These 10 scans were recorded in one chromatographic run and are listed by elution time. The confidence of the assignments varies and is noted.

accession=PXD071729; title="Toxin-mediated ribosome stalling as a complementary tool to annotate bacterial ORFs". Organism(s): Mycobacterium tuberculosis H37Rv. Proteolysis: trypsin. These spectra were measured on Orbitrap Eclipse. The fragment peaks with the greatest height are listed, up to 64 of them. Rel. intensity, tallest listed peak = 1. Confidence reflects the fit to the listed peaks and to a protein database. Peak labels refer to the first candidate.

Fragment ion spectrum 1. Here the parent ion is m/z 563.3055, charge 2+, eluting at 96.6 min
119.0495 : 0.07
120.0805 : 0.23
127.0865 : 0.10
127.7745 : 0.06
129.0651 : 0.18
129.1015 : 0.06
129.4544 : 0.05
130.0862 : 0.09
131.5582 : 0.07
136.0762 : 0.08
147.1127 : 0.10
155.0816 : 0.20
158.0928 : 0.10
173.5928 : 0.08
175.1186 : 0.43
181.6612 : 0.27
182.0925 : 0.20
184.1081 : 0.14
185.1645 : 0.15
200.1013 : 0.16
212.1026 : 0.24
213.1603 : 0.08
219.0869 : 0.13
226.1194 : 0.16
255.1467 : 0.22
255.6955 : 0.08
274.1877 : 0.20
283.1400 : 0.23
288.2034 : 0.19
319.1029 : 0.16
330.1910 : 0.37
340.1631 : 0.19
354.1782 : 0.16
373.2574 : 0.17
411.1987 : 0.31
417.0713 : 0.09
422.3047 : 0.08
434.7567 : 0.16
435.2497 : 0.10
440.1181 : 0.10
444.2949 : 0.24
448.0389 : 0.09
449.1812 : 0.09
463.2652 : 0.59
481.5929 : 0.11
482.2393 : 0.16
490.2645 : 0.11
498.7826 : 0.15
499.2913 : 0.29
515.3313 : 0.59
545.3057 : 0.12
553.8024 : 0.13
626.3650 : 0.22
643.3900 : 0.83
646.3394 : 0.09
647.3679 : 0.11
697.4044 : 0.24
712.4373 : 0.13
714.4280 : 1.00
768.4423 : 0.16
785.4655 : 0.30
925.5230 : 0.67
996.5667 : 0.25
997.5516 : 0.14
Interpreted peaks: -
Possible sequences: unidentified

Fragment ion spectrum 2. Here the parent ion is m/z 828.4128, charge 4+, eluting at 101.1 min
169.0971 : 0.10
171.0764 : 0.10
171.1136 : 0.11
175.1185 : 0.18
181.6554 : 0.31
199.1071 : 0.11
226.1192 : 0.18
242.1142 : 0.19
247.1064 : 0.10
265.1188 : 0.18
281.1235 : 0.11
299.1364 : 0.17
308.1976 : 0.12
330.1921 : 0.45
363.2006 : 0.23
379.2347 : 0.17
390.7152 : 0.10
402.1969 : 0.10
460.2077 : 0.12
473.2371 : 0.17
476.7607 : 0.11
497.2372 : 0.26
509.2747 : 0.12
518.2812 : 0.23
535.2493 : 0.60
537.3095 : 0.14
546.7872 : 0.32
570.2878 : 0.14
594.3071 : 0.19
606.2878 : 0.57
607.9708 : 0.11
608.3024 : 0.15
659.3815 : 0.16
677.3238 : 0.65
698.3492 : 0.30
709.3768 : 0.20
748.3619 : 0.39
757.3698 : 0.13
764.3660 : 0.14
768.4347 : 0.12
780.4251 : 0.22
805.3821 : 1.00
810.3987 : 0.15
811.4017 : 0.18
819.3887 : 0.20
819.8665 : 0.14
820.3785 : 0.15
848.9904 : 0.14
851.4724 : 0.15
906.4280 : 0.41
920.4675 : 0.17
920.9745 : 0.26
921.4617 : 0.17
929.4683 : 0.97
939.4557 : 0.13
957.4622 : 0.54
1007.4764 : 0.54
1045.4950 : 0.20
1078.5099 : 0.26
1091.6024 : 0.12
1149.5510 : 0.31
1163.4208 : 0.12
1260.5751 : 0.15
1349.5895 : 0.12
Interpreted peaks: 175.1185 [y1] | 363.2006 [y3] | 535.2493 [y5] | 606.2878 [y6] | 677.3238 [y7] | 748.3619 [y8] | 805.3821 [y9] | 906.4280 [y10] | 1007.4764 [y11] | 1078.5099 [y12] | 1149.5510 [y13] | 929.4683 [y21++] | 957.4622 [b10] | 460.2077 [y4-H2O] | 920.4675 [y21-H2O++] | 171.0764 [b2-H2O] | 242.1142 [b3-H2O] | 811.4017 [b9-H2O] | 939.4557 [b10-H2O] | 169.0971 [internal-AP] | 171.1136 [internal-PT-CO] | 199.1071 [internal-PT] | 226.1192 [internal-QP] | 281.1235 [internal-PSN-H2O] | 299.1364 [internal-PSN] | 308.1976 [internal-PPL] | 379.2347 [internal-PPLA] | 402.1969 [internal-ATTQ] | 497.2372 [internal-PSNPT] | 570.2878 [internal-PATTQA] | 920.9745 [y21-H2O++ 13C]
Possible sequences:
  STAPATTQAQPSNPTPPLASATAAATTGAAAGDTSR	fairly confident
Theoretical neutral mass: 3309.6073 Da | Precursor mass error: +4.5 ppm | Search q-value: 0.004 | Order taken from the database: S1-Q10, P11-T15, P16-A23, G32-D33, T34-S35

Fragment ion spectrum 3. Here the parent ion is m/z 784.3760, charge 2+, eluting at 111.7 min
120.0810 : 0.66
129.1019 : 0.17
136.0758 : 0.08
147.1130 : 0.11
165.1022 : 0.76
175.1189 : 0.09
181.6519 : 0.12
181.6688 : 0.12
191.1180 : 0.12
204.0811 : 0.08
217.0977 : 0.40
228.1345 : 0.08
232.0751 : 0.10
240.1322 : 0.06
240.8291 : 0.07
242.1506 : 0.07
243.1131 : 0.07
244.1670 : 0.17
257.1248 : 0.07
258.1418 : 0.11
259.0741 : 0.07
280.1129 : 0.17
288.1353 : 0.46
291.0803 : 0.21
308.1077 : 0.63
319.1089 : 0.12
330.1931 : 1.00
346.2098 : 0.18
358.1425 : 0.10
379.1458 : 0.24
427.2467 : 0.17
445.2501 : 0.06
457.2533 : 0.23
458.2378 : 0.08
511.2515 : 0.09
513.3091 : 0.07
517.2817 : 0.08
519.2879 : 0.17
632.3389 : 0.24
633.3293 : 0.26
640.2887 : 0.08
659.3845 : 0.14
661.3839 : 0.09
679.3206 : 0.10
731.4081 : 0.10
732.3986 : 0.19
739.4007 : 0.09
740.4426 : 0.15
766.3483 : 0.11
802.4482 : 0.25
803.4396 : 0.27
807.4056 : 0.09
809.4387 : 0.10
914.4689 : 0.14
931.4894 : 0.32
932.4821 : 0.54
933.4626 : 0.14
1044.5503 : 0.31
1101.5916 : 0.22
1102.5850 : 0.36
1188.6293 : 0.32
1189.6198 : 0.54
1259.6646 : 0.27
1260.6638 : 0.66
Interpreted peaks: 147.1130 [y1] | 346.2098 [y3] | 633.3293 [y6] | 732.3986 [y7] | 803.4396 [y8] | 932.4821 [y9] | 1102.5850 [y11] | 1189.6198 [y12] | 1260.6638 [y13] | 308.1077 [b2] | 379.1458 [b3] | 258.1418 [y2-NH3] | 914.4689 [y9-H2O] | 458.2378 [y9-NH3++] | 280.1129 [a2] | 319.1089 [internal-C[+57.0215]AS] | 120.0810 [Imm-F]
Possible sequences:
  FC[+57.0215]ASGLEAVN[+0.9840]TAAQK	tentative
  FC[+57.0215]ASGLEAVNTAAQ[+0.9840]K	doubtful

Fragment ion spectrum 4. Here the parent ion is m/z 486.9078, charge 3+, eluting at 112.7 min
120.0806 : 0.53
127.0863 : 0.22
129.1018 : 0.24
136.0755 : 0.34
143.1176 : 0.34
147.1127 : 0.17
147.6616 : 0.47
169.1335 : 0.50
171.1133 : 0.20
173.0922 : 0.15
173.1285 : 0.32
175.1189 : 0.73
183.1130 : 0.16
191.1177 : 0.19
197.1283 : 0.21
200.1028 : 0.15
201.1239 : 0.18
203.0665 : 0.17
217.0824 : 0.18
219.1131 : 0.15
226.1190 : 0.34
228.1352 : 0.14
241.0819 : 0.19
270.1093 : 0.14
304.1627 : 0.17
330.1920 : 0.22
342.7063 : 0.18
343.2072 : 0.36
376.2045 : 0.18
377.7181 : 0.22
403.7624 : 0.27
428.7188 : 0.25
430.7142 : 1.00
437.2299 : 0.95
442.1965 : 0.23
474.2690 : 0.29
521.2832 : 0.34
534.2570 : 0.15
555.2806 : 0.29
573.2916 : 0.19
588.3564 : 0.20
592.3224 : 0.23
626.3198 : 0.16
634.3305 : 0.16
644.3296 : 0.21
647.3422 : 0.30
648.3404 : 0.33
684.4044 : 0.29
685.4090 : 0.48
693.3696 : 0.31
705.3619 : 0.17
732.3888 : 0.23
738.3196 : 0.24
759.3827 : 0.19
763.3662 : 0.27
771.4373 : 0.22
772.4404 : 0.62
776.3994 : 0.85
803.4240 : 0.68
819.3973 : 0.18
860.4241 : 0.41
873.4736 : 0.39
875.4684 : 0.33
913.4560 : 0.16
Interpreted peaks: 175.1189 [y1] | 521.2832 [y4] | 592.3224 [y5] | 693.3696 [y6] | 428.7188 [y7++] | 913.4560 [y8] | 203.0665 [b2] | 120.0806 [Imm-F] | 136.0755 [Imm-Y]
Possible sequences:
  SDATAVGYTAQAFR at M+1	fairly confident
Theoretical neutral mass: 1456.6947 Da | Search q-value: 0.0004 | Order taken from the database: S1-D2, A3-V6, Q11-F13

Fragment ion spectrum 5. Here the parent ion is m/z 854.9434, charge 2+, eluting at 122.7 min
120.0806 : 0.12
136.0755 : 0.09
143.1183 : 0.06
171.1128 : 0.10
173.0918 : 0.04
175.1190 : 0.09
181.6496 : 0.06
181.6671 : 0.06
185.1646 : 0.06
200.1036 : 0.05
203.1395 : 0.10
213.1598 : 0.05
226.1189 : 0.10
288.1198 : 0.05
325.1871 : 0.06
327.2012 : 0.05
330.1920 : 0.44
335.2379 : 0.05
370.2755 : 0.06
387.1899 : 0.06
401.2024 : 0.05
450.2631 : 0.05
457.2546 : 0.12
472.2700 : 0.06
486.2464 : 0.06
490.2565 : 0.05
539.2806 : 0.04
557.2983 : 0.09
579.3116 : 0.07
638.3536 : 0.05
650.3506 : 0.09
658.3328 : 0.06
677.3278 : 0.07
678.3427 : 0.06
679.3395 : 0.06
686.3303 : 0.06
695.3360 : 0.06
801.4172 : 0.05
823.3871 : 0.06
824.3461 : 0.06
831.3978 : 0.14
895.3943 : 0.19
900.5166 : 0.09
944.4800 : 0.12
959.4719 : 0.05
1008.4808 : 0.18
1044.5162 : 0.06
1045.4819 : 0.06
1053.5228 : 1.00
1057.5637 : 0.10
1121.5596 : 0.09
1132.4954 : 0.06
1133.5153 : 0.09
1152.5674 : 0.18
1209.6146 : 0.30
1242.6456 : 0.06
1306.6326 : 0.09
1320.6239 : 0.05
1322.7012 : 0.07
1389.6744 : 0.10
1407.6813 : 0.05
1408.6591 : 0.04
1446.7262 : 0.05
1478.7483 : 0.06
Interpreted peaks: 203.1395 [y2] | 1053.5228 [y10] | 1209.6146 [y12] | 1322.7012 [y13] | 171.1128 [b2] | 387.1899 [b4] | 557.2983 [b6] | 1152.5674 [b11] | 1407.6813 [b14] | 539.2806 [b6-H2O] | 638.3536 [b7-H2O] | 1389.6744 [b14-H2O] | 143.1183 [a2] | 288.1198 [internal-ATD] | 401.2024 [internal-ATDL] | 120.0806 [Imm-F]
Possible sequences:
  VATDLGVPFTEPASVLA, carrying a sodium ion in place of a proton (+21.982 Da) at an undetermined site	fairly confident

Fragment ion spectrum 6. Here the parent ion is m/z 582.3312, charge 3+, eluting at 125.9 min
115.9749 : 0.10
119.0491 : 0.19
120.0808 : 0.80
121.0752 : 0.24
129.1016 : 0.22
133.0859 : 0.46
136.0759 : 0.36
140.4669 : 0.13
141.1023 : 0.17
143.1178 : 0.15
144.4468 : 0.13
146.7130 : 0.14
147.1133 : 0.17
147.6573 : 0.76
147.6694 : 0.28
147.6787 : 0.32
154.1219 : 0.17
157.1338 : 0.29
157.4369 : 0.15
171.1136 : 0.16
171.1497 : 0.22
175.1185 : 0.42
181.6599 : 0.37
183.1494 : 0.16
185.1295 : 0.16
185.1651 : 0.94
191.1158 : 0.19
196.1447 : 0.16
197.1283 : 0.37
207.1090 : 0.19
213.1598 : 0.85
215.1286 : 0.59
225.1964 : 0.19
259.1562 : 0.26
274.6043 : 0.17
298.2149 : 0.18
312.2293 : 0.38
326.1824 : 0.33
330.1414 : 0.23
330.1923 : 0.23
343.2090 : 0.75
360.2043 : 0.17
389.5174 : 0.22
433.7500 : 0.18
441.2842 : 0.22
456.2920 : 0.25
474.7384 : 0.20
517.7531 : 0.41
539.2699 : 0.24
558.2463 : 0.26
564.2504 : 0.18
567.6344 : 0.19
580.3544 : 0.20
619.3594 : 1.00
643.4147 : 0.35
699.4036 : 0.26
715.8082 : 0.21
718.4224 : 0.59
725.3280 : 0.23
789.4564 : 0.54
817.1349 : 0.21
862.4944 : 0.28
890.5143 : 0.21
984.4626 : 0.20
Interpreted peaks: 175.1185 [y1] | 343.2090 [y3] | 456.2920 [y4] | 619.3594 [y5] | 718.4224 [y6] | 789.4564 [y7] | 890.5143 [y8] | 213.1598 [b2] | 312.2293 [b3] | 326.1824 [y3-NH3] | 185.1651 [a2] | 330.1414 [internal-SQN] | 136.0759 [Imm-Y]
Possible sequences:
  VLVVSQNNTAVYLPAR at M+1	confident
Theoretical neutral mass: 1742.9679 Da | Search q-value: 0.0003 | Order taken from the database: V1-L2, V4-N8, P14-A15

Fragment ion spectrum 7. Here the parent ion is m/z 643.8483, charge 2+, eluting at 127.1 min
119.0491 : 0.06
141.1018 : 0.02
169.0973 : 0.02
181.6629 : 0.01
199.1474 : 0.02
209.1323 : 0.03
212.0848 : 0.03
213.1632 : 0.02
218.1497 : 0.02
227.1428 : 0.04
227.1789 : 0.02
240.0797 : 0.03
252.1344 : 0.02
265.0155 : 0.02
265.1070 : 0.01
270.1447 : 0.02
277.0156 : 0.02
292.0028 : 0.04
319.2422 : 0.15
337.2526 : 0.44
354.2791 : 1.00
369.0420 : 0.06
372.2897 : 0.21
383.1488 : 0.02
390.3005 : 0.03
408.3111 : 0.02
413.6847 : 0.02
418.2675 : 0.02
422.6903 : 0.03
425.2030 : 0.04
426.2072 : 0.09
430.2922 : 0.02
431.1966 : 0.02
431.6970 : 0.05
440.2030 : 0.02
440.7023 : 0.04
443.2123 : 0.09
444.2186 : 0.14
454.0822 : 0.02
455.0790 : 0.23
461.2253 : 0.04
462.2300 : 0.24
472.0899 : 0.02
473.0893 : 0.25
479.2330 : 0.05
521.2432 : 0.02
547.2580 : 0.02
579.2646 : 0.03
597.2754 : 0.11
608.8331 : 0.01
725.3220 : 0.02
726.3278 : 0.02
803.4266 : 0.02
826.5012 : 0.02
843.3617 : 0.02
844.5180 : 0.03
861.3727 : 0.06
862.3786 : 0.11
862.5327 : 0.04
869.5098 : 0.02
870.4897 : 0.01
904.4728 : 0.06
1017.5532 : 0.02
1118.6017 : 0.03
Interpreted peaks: 218.1497 [y2] | 418.2675 [y4] | 803.4266 [y8] | 904.4728 [y9] | 1017.5532 [y10] | 1118.6017 [y11] | 169.0973 [b2] | 270.1447 [b3] | 252.1344 [b3-H2O] | 141.1018 [a2]
Possible sequences:
  APTITNDGVSIAK	leaning

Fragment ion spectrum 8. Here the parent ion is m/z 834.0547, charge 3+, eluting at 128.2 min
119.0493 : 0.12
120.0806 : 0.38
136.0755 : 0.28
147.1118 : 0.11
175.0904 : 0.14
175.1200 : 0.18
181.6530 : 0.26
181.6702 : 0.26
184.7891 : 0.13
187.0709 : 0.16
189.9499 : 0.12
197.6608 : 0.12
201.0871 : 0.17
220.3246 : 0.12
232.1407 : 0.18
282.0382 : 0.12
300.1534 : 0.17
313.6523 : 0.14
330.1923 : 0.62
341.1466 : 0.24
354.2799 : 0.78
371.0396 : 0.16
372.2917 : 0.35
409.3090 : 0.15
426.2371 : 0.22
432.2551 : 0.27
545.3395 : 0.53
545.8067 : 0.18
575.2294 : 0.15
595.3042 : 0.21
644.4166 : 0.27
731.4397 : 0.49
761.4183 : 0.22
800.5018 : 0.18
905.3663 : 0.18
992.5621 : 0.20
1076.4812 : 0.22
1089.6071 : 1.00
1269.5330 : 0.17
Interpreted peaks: 175.1200 [y1] | 232.1407 [y2] | 432.2551 [y4] | 545.3395 [y5] | 644.4166 [y6] | 731.4397 [y7] | 992.5621 [y9] | 1089.6071 [y10] | 175.0904 [a2] | 120.0806 [Imm-F]
Possible sequences:
  MASAESLC[+57.0215]DTQTDPNFSVLTVGR at M+1	fairly confident
Theoretical neutral mass: 2498.1417 Da | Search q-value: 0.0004 | Order taken from the database: M1-D13, N15-F16, T20-V21

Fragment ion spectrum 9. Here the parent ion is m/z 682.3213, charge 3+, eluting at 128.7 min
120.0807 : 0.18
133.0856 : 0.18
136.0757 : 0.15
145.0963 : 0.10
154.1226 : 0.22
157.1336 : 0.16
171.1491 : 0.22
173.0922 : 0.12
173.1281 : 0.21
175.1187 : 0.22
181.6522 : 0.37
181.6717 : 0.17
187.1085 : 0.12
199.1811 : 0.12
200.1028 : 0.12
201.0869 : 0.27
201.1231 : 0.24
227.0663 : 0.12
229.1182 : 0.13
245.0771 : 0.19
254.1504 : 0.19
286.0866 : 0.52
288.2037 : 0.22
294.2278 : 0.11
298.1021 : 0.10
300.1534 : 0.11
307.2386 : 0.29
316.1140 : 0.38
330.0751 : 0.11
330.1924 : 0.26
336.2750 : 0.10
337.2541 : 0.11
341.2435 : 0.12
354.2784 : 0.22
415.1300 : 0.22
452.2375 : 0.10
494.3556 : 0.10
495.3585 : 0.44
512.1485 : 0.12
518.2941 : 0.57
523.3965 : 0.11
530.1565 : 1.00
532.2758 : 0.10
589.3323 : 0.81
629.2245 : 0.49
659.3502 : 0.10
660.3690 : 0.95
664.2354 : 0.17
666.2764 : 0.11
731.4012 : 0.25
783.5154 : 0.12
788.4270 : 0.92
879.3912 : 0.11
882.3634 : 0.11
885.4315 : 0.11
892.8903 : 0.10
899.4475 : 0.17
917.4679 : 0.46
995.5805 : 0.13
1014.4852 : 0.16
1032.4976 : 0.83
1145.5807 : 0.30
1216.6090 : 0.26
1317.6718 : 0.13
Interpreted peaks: 175.1187 [y1] | 288.2037 [y2] | 518.2941 [y4] | 589.3323 [y5] | 660.3690 [y6] | 731.4012 [y7] | 788.4270 [y8] | 917.4679 [y9] | 1032.4976 [y10] | 1145.5807 [y11] | 1216.6090 [y12] | 1317.6718 [y13] | 286.0866 [b3] | 415.1300 [b4] | 530.1565 [b5] | 629.2245 [b6] | 1014.4852 [y10-H2O] | 512.1485 [b5-H2O] | 882.3634 [b9-H2O] | 145.0963 [internal-TA-CO] | 173.0922 [internal-TA] | 173.1281 [internal-VT-CO] | 200.1028 [internal-GAA] | 201.0869 [internal-AE] | 201.1231 [internal-VT] | 227.0663 [internal-ED-H2O] | 229.1182 [internal-LD] | 245.0771 [internal-ED] | 298.1021 [internal-AED-H2O] | 300.1534 [internal-ALD] | 316.1140 [internal-AED]
Possible sequences:
  C[+39.9949]AAEDVVTALDEGAAATELR	leaning

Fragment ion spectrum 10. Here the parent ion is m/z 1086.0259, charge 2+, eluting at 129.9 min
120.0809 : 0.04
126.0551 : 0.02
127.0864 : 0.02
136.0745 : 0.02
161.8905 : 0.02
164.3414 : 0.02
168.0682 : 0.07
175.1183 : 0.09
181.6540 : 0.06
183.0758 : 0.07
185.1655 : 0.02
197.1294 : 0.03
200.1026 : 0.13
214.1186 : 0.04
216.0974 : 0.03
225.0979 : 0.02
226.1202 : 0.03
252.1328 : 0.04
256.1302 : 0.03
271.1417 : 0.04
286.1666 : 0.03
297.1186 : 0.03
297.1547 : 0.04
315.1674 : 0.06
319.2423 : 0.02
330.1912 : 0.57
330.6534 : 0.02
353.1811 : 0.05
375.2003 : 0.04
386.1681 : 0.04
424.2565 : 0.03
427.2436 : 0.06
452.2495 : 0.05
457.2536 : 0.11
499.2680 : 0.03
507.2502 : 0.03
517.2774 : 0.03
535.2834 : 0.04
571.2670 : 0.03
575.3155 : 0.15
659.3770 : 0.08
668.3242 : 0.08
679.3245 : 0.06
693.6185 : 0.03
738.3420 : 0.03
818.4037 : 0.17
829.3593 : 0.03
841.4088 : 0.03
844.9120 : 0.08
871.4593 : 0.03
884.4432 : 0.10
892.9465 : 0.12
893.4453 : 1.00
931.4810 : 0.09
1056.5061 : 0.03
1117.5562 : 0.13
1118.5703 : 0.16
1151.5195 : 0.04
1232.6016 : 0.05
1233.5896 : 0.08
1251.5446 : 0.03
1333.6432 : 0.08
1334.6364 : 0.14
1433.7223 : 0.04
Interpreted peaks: 175.1183 [y1] | 375.2003 [y3] | 575.3155 [y5] | 818.4037 [y8] | 931.4810 [y9] | 1117.5562 [y10] | 1232.6016 [y11] | 1333.6432 [y12] | 892.9465 [y17++] | 200.1026 [b2] | 271.1417 [b3] | 386.1681 [b4] | 738.3420 [b8] | 884.4432 [y17-NH3++] | 183.0758 [b2-NH3] | 1334.6364 [b13-H2O] | 252.1328 [internal-PPG] | 256.1302 [internal-PGT] | 353.1811 [internal-PPGT] | 452.2495 [internal-PPGTV] | 893.4453 [y17++ 13C]
Possible sequences:
  AQADPPGTVTDWIGADSLAER at M+1	confident
Theoretical neutral mass: 2169.0338 Da | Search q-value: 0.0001 | Order taken from the database: A1-Q2, P5-T8, G14-D16, S17-L18, A19-E20